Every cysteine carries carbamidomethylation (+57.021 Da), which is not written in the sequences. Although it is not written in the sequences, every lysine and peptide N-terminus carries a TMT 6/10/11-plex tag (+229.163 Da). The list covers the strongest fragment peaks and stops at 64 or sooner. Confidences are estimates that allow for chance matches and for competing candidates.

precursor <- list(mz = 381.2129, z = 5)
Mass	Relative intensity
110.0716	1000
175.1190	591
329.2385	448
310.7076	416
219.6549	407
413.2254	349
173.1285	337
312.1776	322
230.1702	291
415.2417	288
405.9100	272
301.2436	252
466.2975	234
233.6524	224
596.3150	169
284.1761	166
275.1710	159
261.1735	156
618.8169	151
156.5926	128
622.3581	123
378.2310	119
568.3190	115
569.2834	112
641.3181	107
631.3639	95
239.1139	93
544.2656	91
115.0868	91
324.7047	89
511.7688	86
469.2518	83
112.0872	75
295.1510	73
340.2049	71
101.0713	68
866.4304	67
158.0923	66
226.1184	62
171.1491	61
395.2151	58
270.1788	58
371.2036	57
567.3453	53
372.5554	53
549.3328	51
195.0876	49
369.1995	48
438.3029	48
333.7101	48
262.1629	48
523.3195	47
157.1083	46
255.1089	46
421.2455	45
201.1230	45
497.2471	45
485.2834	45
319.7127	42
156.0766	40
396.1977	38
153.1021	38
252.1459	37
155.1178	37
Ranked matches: {"VHTVVDRPQPMTHR": "near certain, 99%"}
Modifications: only the fixed ones; Calculated monoisotopic mass: 1901.0257 Da; Precursor mass error: +1.3 ppm; Intensity explained: 69%; Protein match: BAG family molecular chaperone regulator 3 (Bag3, Q9JLV1); Protein positions: 301-314; Taxon: Mus musculus; Measured neutral mass: 1901.028 Da
Assigned peaks:
101.0713  imm. Q
110.0716  imm. H
112.0872  imm. R-NH3
156.5926  y2(2+)
157.1083  y1-H2O
158.0923  y1-NH3
173.1285  internal TV-CO
175.1190  y1
201.1230  internal TV
226.1184  internal PQ
230.1702  whole tag
233.6524  b2(2+)
239.1139  internal HT
275.1710  b3-H2O(2+)
284.1761  b3(2+)
295.1510  y2-NH3
301.2436  a1
312.1776  y2
324.7047  b4-H2O(2+)
329.2385  b1
333.7101  b4(2+)
371.2036  internal VDR
395.2151  y3-H2O
396.1977  y3-NH3
413.2254  y3
421.2455  b9(3+)
438.3029  a2
466.2975  b2
497.2471  internal DRPQ
511.7688  y8(2+)
544.2656  y4
549.3328  b3-H2O
567.3453  b3
569.2834  y9(2+)
618.8169  y10(2+)
622.3581  b9-H2O(2+)
631.3639  b9(2+)
641.3181  y5
866.4304  y7

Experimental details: Sample organism: Mus musculus. Conditions of this sample: material: primary lung fibroblasts; tmt channels: control, hypoosmotic, hyperosmotic, low temperature, high temperature (duplicates) mixed in one run. Cleavage enzyme: trypsin. The instrument in this experiment was Q Exactive; ions were fragmented by HCD.